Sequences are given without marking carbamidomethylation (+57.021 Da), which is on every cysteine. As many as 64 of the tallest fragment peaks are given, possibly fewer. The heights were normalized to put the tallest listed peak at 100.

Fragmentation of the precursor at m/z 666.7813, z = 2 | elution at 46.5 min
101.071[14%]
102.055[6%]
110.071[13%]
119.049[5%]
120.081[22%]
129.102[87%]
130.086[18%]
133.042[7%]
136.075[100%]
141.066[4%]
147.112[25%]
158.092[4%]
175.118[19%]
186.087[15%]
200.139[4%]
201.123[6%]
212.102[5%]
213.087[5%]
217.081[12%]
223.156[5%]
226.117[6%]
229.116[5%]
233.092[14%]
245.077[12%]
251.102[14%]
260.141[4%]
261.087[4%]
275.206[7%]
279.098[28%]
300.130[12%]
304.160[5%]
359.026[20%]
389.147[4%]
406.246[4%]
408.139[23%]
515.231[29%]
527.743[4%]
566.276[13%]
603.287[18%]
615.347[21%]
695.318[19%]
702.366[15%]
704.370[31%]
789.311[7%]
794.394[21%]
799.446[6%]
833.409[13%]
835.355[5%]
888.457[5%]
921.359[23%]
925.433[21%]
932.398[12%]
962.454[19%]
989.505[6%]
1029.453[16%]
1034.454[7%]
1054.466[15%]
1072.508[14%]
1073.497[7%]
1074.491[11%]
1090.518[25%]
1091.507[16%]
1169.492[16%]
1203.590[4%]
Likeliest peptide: YDEMVECMKK
Match confidence: fairly confident
Modified residues: only the fixed ones | Theoretical neutral mass: 1331.5560 Da | Precursor mass error: -5.9 ppm | Explained intensity: 46% | Bond coverage: 9 of 9 | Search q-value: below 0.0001 | Source protein: 14-3-3 protein epsilon (MEDL_53474, A0A8S3UF93) | Position in protein: 20-29 | Organism: Mytilus edulis | Observed mass: 1331.548 Da | Stretches of unproven order: none
Peaks accounted for: [(136.075, "imm Y"), (129.102, "y(1)-H2O"), (279.098, "b(2)"), (147.112, "y(1)"), (408.139, "b(3)"), (794.394, "y(6)"), (925.433, "y(7)"), (695.318, "y(5)"), (130.086, "y(1)-NH3"), (1169.492, "y(9)"), (1054.466, "y(8)"), (251.102, "a(2)"), (566.276, "y(4)"), (275.206, "y(2)"), (133.042, "imm C(cam)"), (102.055, "imm E"), (389.147, "int(VEC)"), (261.087, "b(2)-H2O"), (527.743, "y(8) 2+"), (406.246, "y(3)")]
Probable second peptide in the scan: KIQEEPVEGFR, charge 2, m/z 666.35; its peaks: y(1) 175.118, y(6) 704.370, y(7) 833.409, y(8) 962.454, y(9) 1090.518, y(10) 1203.590

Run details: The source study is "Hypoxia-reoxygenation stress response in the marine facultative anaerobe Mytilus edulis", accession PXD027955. The sample was sourced from Mytilus edulis. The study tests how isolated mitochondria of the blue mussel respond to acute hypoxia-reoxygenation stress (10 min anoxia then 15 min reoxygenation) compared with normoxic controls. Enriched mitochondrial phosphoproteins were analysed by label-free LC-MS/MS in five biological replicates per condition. Recorded for this sample: material: digestive gland mitochondria; extract: phosphoprotein enrichment; treatment: normoxic control. enzyme=trypsin. Spectra from Q Exactive.